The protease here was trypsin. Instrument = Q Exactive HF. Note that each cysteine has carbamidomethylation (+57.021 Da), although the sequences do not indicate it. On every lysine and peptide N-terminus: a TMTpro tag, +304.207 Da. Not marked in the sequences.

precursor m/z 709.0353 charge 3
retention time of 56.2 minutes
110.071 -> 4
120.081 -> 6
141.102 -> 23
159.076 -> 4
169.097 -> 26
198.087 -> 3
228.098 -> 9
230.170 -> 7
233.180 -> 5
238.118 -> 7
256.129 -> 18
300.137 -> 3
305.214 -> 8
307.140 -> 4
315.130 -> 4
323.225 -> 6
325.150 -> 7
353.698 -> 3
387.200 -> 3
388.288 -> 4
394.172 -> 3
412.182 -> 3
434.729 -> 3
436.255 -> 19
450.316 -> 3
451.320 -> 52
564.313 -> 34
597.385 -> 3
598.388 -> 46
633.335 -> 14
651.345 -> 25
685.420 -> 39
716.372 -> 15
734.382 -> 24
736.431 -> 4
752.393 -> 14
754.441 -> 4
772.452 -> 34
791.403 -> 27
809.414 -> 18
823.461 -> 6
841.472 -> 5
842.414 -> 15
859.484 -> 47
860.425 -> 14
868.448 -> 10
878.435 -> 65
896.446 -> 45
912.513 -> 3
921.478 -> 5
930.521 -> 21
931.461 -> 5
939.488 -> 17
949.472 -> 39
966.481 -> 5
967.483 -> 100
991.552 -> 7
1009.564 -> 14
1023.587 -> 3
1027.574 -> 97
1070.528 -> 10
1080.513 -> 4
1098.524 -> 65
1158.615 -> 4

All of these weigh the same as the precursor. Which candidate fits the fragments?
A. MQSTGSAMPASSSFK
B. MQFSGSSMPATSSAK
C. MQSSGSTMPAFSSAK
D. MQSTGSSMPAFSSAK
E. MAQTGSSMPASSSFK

Selected: A, MQSTGSAMPASSSFK. Matched fragment ions of the b and y series: 16 for A, 3 for B, 4 for C, 7 for D and 11 for E.

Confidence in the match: 99%
Explained peaks:
* 120.081 = Imm-F
* 141.102 = internal PA-CO
* 159.076 = internal TG
* 169.097 = internal PA
* 238.118 = internal PAS-H2O
* 256.129 = internal PAS
* 300.137 = internal AMP
* 305.214 = tag ion
* 436.255 = b1
* 451.320 = y1
* 564.313 = b2
* 598.388 = y2
* 633.335 = b3-H2O
* 651.345 = b3
* 685.420 = y3
* 734.382 = b4-H2O
* 752.393 = b4
* 754.441 = y4-H2O
* 772.452 = y4
* 791.403 = b5-H2O
* 809.414 = b5
* 841.472 = y5-H2O
* 859.484 = y5
* 868.448 = a6
* 878.435 = b6-H2O
* 896.446 = b6
* 912.513 = y6-H2O
* 930.521 = y6
* 939.488 = a7
* 949.472 = b7-H2O
* 967.483 = b7
* 1009.564 = y7-H2O
* 1027.574 = y7
* 1070.528 = a8
* 1080.513 = b8-H2O
* 1098.524 = b8
* 1158.615 = y8